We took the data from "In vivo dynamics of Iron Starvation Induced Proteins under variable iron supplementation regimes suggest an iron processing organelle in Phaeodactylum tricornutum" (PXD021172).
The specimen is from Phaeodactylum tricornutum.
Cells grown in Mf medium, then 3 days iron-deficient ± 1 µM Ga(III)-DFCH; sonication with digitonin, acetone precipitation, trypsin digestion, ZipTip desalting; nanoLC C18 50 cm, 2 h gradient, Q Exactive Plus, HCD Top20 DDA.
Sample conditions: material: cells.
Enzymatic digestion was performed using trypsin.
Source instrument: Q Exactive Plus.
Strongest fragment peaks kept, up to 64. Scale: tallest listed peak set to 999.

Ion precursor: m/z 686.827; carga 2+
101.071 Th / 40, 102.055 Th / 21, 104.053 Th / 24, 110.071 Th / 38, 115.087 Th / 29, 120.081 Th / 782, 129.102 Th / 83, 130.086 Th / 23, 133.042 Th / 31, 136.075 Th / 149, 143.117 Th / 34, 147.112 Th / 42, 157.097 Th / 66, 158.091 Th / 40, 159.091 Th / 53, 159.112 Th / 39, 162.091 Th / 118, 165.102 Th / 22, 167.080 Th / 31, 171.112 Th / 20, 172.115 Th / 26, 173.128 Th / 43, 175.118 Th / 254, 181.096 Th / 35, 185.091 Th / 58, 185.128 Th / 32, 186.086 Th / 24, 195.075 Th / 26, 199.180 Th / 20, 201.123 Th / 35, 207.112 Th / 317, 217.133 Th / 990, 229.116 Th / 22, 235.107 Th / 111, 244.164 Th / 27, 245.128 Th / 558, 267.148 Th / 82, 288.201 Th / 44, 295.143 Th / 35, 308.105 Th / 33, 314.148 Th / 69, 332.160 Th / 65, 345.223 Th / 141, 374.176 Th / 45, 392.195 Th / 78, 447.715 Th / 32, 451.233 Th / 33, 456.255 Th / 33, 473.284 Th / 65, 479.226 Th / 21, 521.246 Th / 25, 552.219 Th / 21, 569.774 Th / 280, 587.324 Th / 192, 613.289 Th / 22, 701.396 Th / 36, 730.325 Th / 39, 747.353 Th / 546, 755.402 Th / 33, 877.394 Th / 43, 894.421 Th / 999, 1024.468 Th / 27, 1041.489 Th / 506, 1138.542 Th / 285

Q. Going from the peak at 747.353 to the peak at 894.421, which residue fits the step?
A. The gap is 147.068, which matches phenylalanine (F), residue mass 147.068.

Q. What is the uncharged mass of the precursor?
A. 1371.639 Da = 2 × (m/z − 1.00728).

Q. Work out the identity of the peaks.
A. 175.12: y1 | 288.20: y2 | 345.22: y3 | 473.28: y4 | 587.32: y5 | 747.35: y6 | 894.42: y7 | 447.72: y7++ | 1041.49: y8 | 521.25: y8++ | 1138.54: y9 | 569.77: y9++ | 613.29: y10++ | 235.11: b2 | 332.16: b3 | 479.23: b4 | 158.09: y1-NH3 | 456.26: y4-NH3 | 730.33: y6-NH3 | 877.39: y7-NH3 | 1024.47: y8-NH3 | 314.15: b3-H2O | 207.11: a2 | 451.23: a4 | 143.12: int(GI-CO) | 157.10: int(SP-CO) | 167.08: int(SP-H2O) | 171.11: int(GI) | 185.09: int(SP) | 186.09: int(QG) | 217.13: int(PF-CO) | 245.13: int(PF) | 267.15: int(FF-CO) | 295.14: int(FF) | 308.11: int(FC(cam)) | 392.20: int(PFF) | 101.07: immonium Q | 120.08: immonium F | 133.04: immonium C(cam)

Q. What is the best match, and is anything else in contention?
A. FSPFFC(cam)NQGIR, 0.99

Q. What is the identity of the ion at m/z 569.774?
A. Ion: y9++. m/z: 569.774. Corresponds to the last 9 residues (PFFCNQGIR), charge 2+.

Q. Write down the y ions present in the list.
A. y1, y2, y3, y4, y5, y6, y7, y8, y9 and y10.

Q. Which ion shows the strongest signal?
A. That peak, m/z 894.421, is y7: the last 7 residues (FCNQGIR), charge 1+.

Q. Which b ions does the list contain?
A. b2, b3 and b4.